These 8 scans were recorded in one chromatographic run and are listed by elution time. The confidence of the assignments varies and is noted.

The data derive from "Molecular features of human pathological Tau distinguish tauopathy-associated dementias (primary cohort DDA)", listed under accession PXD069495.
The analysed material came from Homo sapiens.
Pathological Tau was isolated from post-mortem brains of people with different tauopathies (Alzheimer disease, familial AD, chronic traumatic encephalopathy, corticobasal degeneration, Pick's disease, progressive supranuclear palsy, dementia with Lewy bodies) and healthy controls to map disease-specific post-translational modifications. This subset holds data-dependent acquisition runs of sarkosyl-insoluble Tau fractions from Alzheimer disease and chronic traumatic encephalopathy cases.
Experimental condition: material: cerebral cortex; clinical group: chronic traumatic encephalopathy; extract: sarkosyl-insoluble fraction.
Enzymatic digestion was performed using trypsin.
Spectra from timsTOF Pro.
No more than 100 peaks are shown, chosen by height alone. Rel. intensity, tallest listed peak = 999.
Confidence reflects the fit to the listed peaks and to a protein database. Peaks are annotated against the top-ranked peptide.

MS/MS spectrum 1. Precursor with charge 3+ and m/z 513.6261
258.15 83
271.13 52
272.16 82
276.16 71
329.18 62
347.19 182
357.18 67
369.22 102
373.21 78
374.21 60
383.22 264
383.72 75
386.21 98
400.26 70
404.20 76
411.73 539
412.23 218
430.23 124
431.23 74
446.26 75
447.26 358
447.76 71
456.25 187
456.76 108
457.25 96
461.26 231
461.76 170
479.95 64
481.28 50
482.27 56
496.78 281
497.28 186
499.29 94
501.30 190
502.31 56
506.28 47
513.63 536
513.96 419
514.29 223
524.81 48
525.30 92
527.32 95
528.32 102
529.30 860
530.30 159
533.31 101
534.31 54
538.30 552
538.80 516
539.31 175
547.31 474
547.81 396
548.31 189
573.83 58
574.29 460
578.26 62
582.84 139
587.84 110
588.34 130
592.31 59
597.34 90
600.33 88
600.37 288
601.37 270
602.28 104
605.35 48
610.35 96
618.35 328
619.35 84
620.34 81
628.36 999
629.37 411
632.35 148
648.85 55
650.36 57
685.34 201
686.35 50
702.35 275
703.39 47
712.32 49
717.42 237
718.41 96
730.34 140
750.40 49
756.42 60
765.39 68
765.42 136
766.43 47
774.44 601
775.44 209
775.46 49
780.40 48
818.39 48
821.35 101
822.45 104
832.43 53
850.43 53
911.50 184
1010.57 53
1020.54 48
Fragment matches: y_2 +EK 276.16, y_3 +A 347.19, y_4 +V 446.26, y_5 +T 547.31, y_6 +A 618.35, y_7 +V 717.42, y_8 +G 774.44, y_9 +H 911.50, y_9^2 456.25, y_10 +V 1010.57, b_3 +TK[Methyl]E 373.21, b_4 +G 430.23, b_5 +V 529.30, b_6 +V 628.36, b_7 +H 765.42, b_7^2 383.22, b_8 +G 822.45, b_8^2 411.73, b_9^2 +V 461.26, b_10^2 +A 496.78, b_13^2 +TVA 632.35, y_2-H2O 258.15, y_3-H2O 329.18, y_6-H2O 600.33, y_8-H2O 756.42, b_6-H2O 610.35, b_11-H2O^2 538.30, b_12-H2O^2 587.84, b_12-NH3^2 588.34, a_5 501.30, a_6 600.37, precursor^3 513.63, b_7^2 isotope 383.72, b_8^2 isotope 412.23, b_4 isotope 431.23, y_9^2 isotope 456.76, b_9^2 isotope 461.76, b_10^2 isotope 497.28, a_5 isotope 502.31, precursor^3 isotope 513.96, precursor^3 2nd isotope 514.29, b_5 isotope 530.30, b_11-H2O^2 isotope 538.80, b_11-H2O^2 2nd isotope 539.31, y_5 isotope 548.31, y_6 isotope 619.35, b_6 isotope 629.37, b_7 isotope 766.43, y_8 isotope 775.44
Ranked matches: {"TK[Methyl]EGVVHGVATVAEK": 0.75, "TKE[Methyl]GVVHGVATVAEK": 0.15}

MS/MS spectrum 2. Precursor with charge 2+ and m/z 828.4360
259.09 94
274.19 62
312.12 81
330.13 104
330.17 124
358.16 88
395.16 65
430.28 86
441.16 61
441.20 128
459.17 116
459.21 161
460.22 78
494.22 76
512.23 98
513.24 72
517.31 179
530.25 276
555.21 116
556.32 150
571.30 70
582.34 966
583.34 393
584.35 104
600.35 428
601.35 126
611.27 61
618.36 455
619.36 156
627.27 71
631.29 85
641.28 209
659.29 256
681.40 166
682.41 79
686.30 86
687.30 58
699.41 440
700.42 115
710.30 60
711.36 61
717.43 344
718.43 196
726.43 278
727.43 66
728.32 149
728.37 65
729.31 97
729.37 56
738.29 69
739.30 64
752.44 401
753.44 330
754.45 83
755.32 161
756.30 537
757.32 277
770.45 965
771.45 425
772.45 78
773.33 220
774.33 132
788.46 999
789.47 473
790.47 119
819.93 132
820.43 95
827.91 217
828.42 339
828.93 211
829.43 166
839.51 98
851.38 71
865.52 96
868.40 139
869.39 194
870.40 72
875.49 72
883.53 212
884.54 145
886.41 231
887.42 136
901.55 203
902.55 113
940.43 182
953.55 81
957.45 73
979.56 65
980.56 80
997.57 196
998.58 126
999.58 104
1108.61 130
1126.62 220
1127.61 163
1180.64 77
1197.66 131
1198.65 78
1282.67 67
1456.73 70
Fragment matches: y_2 +VR 274.19, y_4 +GV 430.28, y_5 +S 517.31, y_6 +T[Dehydrated] 600.35, y_7 +V 699.41, y_8 +A 770.45, y_9 +I 883.53, y_10 +N 997.57, y_11 +E 1126.62, y_12 +A 1197.66, y_14^2 +EE 728.37, b_3 +TVE 330.17, b_4 +E 459.21, b_5 +A 530.25, b_6 +E 659.29, b_7 +N 773.33, b_8 +I 886.41, b_9 +A 957.45, y_6-H2O 582.34, y_7-H2O 681.40, y_8-H2O 752.44, y_9-H2O 865.52, y_10-H2O 979.56, y_10-NH3 980.56, y_11-H2O 1108.61, y_12-NH3 1180.64, b_4-H2O 441.20, b_5-H2O 512.23, b_6-H2O 641.28, b_7-H2O 755.32, b_7-NH3 756.30, b_8-H2O 868.40, b_8-NH3 869.39, b_9-NH3 940.43, a_6 631.29, precursor-NH3^2 819.93, int EE 259.09, int EEA-H2O 312.12, int EEA 330.13, int VEE 358.16, int EEAE 459.17, b_4 isotope 460.22, y_6-H2O isotope 583.34, y_6-H2O 2nd isotope 584.35, y_6 isotope 601.35, y_7-H2O isotope 682.41, y_7 isotope 700.42, y_8-H2O isotope 753.44, y_8-H2O 2nd isotope 754.45, y_8 isotope 771.45, y_8 2nd isotope 772.45, precursor-NH3^2 isotope 820.43, b_8-NH3 isotope 870.40, y_9 isotope 884.54, b_8 isotope 887.42, y_10 isotope 998.58, y_10 2nd isotope 999.58, y_11 isotope 1127.61
Ranked matches: {"TVEEAENIAVT[Dehydrated]SGVVR": 0.75, "TVEEAENIAVTS[Dehydrated]GVVR": 0.15}

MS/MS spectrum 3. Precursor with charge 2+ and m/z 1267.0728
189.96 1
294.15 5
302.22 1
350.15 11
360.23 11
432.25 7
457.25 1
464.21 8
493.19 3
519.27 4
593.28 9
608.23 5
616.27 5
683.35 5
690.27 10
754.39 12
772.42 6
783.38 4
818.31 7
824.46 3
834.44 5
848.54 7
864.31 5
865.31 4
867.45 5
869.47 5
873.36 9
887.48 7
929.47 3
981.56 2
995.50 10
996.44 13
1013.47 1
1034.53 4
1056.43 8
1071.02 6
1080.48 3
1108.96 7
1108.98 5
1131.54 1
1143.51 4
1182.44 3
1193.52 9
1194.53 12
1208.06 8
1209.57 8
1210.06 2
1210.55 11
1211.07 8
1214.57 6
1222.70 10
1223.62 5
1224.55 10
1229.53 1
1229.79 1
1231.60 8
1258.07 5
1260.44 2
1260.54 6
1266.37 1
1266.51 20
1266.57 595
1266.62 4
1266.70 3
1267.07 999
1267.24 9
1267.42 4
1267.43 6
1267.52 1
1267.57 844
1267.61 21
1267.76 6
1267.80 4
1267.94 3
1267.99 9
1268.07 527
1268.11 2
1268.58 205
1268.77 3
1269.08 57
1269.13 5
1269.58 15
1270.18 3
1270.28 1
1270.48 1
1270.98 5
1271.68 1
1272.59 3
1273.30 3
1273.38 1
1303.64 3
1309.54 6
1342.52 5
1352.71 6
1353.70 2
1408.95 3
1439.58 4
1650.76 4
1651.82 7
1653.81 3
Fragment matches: no assignments
Ranked matches: unidentified

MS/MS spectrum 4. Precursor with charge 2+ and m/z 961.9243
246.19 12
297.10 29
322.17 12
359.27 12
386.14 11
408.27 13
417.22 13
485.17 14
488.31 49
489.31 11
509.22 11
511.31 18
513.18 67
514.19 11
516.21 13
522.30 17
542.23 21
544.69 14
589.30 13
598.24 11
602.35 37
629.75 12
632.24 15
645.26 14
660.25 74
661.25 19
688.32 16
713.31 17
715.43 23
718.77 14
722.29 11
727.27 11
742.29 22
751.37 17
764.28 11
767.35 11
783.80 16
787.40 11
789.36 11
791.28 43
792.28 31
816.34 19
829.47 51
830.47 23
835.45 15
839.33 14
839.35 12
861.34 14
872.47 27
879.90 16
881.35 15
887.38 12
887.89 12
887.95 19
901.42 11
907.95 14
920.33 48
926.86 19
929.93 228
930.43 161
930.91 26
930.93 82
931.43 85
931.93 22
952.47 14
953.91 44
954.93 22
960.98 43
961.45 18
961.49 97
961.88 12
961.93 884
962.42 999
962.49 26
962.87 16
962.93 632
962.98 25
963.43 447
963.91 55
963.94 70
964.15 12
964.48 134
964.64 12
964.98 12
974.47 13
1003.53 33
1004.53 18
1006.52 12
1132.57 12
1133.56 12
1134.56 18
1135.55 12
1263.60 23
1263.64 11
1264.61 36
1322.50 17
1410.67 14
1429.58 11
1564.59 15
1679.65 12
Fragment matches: y_3 +LVK 359.27, y_4 +E 488.31, y_5 +N 602.35, y_6 +L 715.43, y_7 +N 829.47, y_8 +C[Propionamide] 1003.53, y_9 +E 1132.57, y_10 +M 1263.60, y_11 +F 1410.67, b_2 +[Formyl]-HM 297.10, b_4 +SE 513.18, b_5 +F 660.25, b_6 +M 791.28, b_7 +E 920.33, b_12 1564.59, b_13^2 +L 839.33, precursor^2 961.93, b_5 isotope 661.25, b_6 isotope 792.28, y_7 isotope 830.47, y_8 isotope 1004.53, y_9 isotope 1133.56, y_10 isotope 1264.61
Ranked matches: {"[Formyl]-HMSEFMEC[Propionamide]NLNELVK": 0.85, "none of these": 0.15}

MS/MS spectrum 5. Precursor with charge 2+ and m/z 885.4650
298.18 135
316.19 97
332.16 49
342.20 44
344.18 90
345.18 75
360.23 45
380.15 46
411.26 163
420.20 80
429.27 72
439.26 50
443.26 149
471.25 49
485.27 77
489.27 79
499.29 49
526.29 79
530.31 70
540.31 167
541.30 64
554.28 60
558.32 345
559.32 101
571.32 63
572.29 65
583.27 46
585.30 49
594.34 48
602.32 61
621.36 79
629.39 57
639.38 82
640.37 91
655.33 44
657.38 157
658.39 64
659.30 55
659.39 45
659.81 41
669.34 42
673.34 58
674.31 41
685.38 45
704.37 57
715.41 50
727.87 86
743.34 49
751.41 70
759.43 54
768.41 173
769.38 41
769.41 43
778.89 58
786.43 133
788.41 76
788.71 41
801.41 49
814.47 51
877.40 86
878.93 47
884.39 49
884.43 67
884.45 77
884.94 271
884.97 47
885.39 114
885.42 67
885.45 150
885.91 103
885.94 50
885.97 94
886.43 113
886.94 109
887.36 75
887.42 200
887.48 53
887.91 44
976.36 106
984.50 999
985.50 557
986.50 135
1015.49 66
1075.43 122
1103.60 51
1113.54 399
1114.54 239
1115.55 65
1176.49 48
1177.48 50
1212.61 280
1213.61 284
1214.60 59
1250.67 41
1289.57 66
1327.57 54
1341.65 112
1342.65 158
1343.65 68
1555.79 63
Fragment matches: y_3 +NVK 360.23, y_4 +E 489.27, y_9 984.50, y_10 +E 1113.54, y_11 +V 1212.61, y_12 +E 1341.65, y_13^2 +L 727.87, y_14 +T 1555.79, b_3 +TIT 316.19, b_4 +L 429.27, b_5 +E 558.32, b_6 +V 657.38, b_7 +E 786.43, y_14-H2O^2 769.38, b_3-H2O 298.18, b_4-H2O 411.26, b_5-H2O 540.31, b_6-H2O 639.38, b_7-H2O 768.41, a_6 629.39, int TLE 344.18, int LEVE 471.25, b_5 isotope 559.32, b_6 isotope 658.39, b_6 2nd isotope 659.39, b_7-H2O isotope 769.41, y_9 isotope 985.50, y_9 2nd isotope 986.50, y_10 isotope 1114.54, y_10 2nd isotope 1115.55, y_11 isotope 1213.61, y_11 2nd isotope 1214.60, y_12 isotope 1342.65, y_12 2nd isotope 1343.65
Ranked matches: {"TITLEVEPSDT[Dehydrated]IENVK": 0.35, "TITLEVEPS[Dehydrated]DTIENVK": 0.25, "TITLEVEPSD[Dehydrated]TIENVK": 0.20, "TITLEVEPSDTIE[Dehydrated]NVK": 0.05}

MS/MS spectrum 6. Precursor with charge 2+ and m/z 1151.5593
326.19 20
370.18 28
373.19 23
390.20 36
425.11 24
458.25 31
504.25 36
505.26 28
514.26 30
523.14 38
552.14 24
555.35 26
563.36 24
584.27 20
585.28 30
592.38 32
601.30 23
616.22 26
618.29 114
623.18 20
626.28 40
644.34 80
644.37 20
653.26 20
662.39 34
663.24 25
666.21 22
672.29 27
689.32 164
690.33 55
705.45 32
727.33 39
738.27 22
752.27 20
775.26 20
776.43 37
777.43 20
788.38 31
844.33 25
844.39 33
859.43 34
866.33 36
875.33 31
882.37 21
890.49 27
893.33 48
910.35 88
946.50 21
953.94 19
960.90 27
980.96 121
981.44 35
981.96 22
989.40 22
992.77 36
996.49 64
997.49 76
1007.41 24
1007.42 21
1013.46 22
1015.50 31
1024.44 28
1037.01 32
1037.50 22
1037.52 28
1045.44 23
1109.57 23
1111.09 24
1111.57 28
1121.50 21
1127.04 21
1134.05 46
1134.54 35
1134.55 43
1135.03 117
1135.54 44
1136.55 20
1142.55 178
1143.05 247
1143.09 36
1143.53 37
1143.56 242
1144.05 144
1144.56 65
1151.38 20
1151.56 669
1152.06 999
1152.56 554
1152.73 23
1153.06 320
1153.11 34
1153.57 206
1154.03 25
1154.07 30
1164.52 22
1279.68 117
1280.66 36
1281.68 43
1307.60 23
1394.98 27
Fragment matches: y_3 +QDK 390.20, y_5 +NN 618.29, y_6 +A 689.32, y_7 +V 788.38, y_8 +A 859.43, y_9 +H 996.49, y_10 +I 1109.57, y_12 +GL 1279.68, y_20^2 1037.01, b_5 514.26, b_6 +S 601.30, b_7 +C[Trioxidation] 752.27, b_9 +GT 910.35, y_6-NH3 672.29, b_6-NH3 584.27, b_9-NH3 893.33, a_9 882.37, precursor-H2O^2 1142.55, precursor^2 1151.56, y_6 isotope 690.33, y_9 isotope 997.49, y_20^2 isotope 1037.50, y_20^2 isotope 1037.52, precursor-H2O^2 isotope 1143.05, precursor-H2O^2 2nd isotope 1143.56, precursor^2 isotope 1152.06, precursor^2 2nd isotope 1152.56, precursor^2 3rd isotope 1153.06
Ranked matches: {"QTIGNSC[Trioxidation]GTIGLIHAVANNQDK": 0.85, "none of these": 0.15}

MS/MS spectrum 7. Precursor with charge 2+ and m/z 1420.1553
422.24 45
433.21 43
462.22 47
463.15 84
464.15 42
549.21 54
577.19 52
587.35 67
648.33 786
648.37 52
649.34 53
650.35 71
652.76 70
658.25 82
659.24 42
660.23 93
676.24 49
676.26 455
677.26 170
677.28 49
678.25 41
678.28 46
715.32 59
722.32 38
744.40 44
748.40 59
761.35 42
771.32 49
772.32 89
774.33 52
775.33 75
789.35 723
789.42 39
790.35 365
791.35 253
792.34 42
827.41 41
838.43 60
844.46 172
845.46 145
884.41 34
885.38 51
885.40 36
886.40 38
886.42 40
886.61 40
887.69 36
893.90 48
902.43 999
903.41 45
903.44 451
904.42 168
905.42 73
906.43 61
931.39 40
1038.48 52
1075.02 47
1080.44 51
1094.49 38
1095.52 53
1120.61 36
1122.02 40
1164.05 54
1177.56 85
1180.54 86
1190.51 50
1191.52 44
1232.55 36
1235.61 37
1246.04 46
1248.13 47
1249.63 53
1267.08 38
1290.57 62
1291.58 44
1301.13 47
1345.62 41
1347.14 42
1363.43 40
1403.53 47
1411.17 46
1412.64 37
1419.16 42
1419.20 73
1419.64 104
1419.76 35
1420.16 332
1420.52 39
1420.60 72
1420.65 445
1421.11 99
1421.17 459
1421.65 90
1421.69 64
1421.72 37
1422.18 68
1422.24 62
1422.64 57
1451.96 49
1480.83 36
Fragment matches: y_3 +QFK 422.24, y_5 +PE 648.33, y_7 +PV 844.46, b_4 463.15, b_5 +N 577.19, b_6 +V 676.26, b_7 +L 789.35, b_8 +I 902.43, y_7-NH3 827.41, b_6-H2O 658.25, b_6-NH3 659.24, b_7-H2O 771.32, b_7-NH3 772.32, b_8-H2O 884.41, b_8-NH3 885.40, a_7 761.35, precursor-H2O^2 1411.17, precursor^2 1420.16, y_5 isotope 649.34, b_7 isotope 790.35, b_7 2nd isotope 791.35, y_7 isotope 845.46, b_8-NH3 isotope 886.40, b_8 isotope 903.44, precursor^2 isotope 1420.65
Ranked matches: {"[Formyl]-SSEMNVLIPTEGGDFNEFPVPEQFK": 0.35, "none of these": 0.65}

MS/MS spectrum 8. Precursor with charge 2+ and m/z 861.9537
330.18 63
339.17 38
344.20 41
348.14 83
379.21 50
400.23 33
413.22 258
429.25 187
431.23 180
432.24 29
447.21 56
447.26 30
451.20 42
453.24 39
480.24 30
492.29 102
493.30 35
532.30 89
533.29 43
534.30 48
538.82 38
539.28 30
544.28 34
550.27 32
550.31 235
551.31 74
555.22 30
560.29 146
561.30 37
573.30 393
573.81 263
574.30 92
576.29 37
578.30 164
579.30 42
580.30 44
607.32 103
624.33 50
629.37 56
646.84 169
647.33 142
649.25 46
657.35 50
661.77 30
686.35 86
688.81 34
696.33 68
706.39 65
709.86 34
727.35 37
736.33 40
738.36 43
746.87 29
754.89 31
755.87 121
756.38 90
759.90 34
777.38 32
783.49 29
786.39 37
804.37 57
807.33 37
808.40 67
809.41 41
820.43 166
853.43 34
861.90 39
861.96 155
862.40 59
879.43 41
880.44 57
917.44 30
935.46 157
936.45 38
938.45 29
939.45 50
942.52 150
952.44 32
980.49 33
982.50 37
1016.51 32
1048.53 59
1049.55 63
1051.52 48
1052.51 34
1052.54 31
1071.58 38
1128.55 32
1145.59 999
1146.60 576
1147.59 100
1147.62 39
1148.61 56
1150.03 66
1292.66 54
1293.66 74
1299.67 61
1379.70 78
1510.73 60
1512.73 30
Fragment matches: y_3 +GFR 379.21, y_4 +I 492.29, y_5 +D 607.32, y_6 +V 706.39, y_7 +N 820.43, y_8 +D 935.46, y_9 +L 1048.53, y_10 +P 1145.59, y_10^2 573.30, y_11 +F 1292.66, y_11^2 646.84, y_12 +S 1379.70, y_13 +M 1510.73, y_13^2 755.87, b_3 +IVM 344.20, b_4 +S 431.23, b_5 +F 578.30, y_8-H2O 917.44, y_10-NH3 1128.55, y_13-H2O^2 746.87, b_4-H2O 413.22, b_5-H2O 560.29, b_6-H2O 657.35, precursor-NH3^2 853.43, int PLDNV 539.28, b_4 isotope 432.24, b_5-H2O isotope 561.30, y_10^2 isotope 573.81, y_10^2 2nd isotope 574.30, b_5 isotope 579.30, y_11^2 isotope 647.33, y_13^2 isotope 756.38, y_9 isotope 1049.55, y_10 isotope 1146.60, y_10 2nd isotope 1147.59, y_10 3rd isotope 1148.61, y_11 isotope 1293.66
Ranked matches: {"IVMSFPLDNVDIGFR": 0.99}